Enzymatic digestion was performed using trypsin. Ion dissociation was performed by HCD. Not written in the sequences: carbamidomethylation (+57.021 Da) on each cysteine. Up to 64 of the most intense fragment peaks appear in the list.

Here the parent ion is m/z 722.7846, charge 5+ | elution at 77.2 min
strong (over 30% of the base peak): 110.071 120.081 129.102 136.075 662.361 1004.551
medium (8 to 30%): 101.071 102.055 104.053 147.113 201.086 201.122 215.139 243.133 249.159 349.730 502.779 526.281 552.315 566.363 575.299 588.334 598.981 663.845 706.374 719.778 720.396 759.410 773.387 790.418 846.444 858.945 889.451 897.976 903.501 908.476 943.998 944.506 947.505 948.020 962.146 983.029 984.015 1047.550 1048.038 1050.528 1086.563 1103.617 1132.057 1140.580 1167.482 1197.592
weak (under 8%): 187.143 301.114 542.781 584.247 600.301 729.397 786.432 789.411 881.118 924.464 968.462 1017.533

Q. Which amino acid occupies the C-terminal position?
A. Lysine [K].

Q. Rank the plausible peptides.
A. KLKNELNEDEILHFAVAEADNIVTLQPFRDK
How sure: almost certain

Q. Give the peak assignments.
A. 147.113 = y1+, 662.361 = y5+, 790.418 = y6+, 903.501 = y7+, 1004.551 = y8+, 502.779 = y8++, 1103.617 = y9+, 552.315 = y9++, 858.945 = y15++, 908.476 = y16++, 943.998 = y17++, 1017.533 = y18++, 881.118 = y23+++, 962.146 = y25+++, 542.781 = b9++, 663.845 = b11++, 720.396 = b12++, 526.281 = b13+++, 575.299 = b14+++, 897.976 = b15++, 598.981 = b15+++, 947.505 = b16++, 983.029 = b17++, 1047.550 = b18++, 1140.580 = b20++, 1197.592 = b21++, 129.102 = y1-H2O+, 773.387 = y6-NH3+, 889.451 = b15-NH3++, 1132.057 = b20-NH3++, 187.143 = int TL-CO, 201.086 = int AE, 201.122 = int VT, 215.139 = int TL, 243.133 = int EL, 301.114 = int ADN, 101.071 = immonium Q, 102.055 = immonium E, 110.071 = immonium H, 120.081 = immonium F, 944.506 = y17++ 13C

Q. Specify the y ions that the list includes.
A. y1, y5, y6, y7, y8, y9, y15, y16, y17, y18, y23 and y25.

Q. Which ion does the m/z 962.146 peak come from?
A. The peak at m/z 962.146 is assigned to y25+++, which represents the last 25 residues (NEDEILHFAVAEADNIVTLQPFRDK), charge 3+.

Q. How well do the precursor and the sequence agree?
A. m/z calculated: 722.7840. Resulting error: +0.8 ppm.